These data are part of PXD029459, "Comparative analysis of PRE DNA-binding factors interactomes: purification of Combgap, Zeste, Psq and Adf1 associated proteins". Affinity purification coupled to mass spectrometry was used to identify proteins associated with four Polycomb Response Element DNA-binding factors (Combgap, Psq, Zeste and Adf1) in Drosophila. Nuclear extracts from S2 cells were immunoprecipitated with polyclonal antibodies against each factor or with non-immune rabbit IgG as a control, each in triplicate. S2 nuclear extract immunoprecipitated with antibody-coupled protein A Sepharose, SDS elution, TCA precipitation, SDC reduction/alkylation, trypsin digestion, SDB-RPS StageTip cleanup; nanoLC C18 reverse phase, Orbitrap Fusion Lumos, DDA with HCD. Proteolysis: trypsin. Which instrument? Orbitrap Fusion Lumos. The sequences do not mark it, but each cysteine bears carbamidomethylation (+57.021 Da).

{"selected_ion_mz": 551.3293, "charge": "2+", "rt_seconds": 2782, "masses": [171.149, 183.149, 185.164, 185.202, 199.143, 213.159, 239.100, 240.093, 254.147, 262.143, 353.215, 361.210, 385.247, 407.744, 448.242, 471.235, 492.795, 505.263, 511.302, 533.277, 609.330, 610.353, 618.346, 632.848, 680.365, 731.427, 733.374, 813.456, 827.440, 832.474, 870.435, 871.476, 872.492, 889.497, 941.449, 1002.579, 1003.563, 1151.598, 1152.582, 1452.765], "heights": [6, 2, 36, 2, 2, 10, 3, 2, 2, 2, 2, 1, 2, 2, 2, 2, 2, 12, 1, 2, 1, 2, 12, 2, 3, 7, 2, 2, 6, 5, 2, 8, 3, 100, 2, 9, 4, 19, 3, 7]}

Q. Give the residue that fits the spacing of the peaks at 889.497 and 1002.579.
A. Peak-to-peak difference 113.082; matches leucine or isoleucine (L/I), residue mass 113.084.

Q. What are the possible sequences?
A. VIGTLLGSVDK (prob. 0.99)

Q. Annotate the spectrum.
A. y9 = 889.497 | a2 = 185.164 | y5 = 505.263 | y6 = 618.346 | b2 = 213.159 | y10 = 1002.579 | y9-H2O = 871.476 | y7 = 731.427 | y8 = 832.474 | y10-H2O 2+ = 492.795 | y4 = 448.242 | IGTL internal = 385.247 | b4-H2O = 353.215 | y2 = 262.143 | y8-H2O 2+ = 407.744 | y3 = 361.210